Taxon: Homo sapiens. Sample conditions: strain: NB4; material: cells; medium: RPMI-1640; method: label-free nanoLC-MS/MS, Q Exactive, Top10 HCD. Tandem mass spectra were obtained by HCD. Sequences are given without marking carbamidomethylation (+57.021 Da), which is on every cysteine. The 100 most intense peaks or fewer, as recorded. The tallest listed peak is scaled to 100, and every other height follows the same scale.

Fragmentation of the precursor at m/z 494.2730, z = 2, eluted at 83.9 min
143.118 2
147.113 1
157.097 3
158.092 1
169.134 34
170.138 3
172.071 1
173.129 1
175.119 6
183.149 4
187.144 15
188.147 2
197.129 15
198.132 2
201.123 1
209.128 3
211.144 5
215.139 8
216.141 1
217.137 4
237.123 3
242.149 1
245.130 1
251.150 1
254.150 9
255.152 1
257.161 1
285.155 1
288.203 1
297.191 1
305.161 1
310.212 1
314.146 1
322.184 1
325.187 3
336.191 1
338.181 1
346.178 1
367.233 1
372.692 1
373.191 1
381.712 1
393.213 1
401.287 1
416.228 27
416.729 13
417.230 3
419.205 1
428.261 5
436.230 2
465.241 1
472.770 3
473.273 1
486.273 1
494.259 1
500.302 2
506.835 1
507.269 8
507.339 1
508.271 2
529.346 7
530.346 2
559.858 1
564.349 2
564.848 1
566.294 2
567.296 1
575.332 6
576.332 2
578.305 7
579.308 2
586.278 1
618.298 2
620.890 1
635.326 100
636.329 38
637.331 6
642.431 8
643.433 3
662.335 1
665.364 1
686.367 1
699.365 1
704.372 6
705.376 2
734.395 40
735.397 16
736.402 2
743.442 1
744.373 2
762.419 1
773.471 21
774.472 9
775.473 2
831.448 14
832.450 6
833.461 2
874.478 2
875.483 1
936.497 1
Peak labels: y(1) 175.119; y(2) 322.184; y(3) 436.230; y(4) 507.269; y(5) 578.305; y(6) 635.326; y(7) 734.395; y(8) 831.448; y(8)++ 416.228; b(1) 157.097; b(2) 254.150; y(1)-NH3 158.092; y(2)-NH3 305.161; y(3)-NH3 419.205; y(6)-NH3 618.298; internal PV-CO 169.134; internal PV 197.129; internal GAAN 314.146; internal PVGA 325.187; internal PV-CO isotope 170.138; internal PV isotope 198.132; b(2) isotope 255.152; y(8)++ isotope 416.729; y(8)++ 2nd isotope 417.230; y(4) isotope 508.271; y(5) isotope 579.308; y(6) isotope 636.329; y(6) 2nd isotope 637.331; y(7) isotope 735.397; y(7) 2nd isotope 736.402; y(8) isotope 832.450; y(8) 2nd isotope 833.461
Assignment: (+43.01)-LPVGAANFR (0.99)
Modifications: carbamylation on the N-terminus
Calculated monoisotopic mass: 986.5298 Da
Precursor error: +1.7 ppm
Share of listed intensity explained: 68%
Backbone bonds with an ion: 8 of 8
Order not fixed by the main ion series: none